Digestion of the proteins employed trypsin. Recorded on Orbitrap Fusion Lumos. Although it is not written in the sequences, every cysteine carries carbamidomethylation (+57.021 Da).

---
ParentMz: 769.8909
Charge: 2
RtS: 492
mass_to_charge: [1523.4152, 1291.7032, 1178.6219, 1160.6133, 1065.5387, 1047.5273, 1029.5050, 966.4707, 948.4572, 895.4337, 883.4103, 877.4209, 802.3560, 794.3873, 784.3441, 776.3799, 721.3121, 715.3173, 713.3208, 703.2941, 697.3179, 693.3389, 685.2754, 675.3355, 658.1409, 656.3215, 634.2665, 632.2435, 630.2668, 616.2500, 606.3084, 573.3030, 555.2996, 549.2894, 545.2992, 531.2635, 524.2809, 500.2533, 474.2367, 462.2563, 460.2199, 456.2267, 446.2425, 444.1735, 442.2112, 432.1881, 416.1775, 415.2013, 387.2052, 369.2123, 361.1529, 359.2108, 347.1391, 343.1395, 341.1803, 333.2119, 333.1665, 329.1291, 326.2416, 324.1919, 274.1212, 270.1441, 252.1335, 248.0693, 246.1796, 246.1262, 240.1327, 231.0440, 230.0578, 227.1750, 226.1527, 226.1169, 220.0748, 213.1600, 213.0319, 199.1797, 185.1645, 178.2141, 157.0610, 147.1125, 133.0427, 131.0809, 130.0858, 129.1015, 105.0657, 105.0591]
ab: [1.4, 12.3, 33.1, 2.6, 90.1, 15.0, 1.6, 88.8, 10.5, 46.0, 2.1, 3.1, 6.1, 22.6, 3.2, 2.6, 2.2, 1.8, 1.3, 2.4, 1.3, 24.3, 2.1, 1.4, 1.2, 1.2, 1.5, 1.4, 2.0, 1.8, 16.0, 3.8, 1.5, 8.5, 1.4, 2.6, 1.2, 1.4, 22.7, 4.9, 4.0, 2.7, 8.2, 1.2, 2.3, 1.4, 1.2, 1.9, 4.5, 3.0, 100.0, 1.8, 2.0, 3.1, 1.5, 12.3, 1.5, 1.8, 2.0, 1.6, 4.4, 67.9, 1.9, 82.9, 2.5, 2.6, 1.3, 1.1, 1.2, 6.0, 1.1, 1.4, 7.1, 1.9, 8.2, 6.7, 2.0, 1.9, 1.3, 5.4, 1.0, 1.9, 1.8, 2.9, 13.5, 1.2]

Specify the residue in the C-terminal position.
Lysine (K)

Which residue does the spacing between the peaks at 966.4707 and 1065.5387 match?
The difference is 99.0680, which corresponds to valine (V), residue mass 99.0684.

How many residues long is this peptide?
Number of residues: 15.

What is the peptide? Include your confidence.
SCLIVATTSGSDSIK
Estimated confidence: secure
Could also be: n/a

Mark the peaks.
129.1015 y1-18; 130.0858 y1-17; 133.0427 C(cam) immonium; 147.1125 y1; 185.1645 internal IV-28; 199.1797 internal LI-28; 213.1600 internal IV; 220.0748 a2; 227.1750 internal LI; 230.0578 b2-18; 246.1262 internal CL-28; 248.0693 b2; 274.1212 internal CL; 326.2416 internal LIV; 343.1395 b3-18; 361.1529 b3; 387.2052 internal CLI; 446.2425 a4; 456.2267 b4-18; 462.2563 y4; 474.2367 b4; 549.2894 y5; 555.2996 b5-18; 573.3030 b5; 606.3084 y6; 675.3355 y7-18; 693.3389 y7; 776.3799 y8-18; 794.3873 y8; 877.4209 y9-18; 895.4337 y9; 948.4572 y10-18; 966.4707 y10; 1047.5273 y11-18; 1065.5387 y11; 1160.6133 y12-18; 1178.6219 y12; 1291.7032 y13

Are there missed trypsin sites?
None present.

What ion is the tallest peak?
m/z 361.1529 is b3: the first 3 residues (SCL), charge 1+.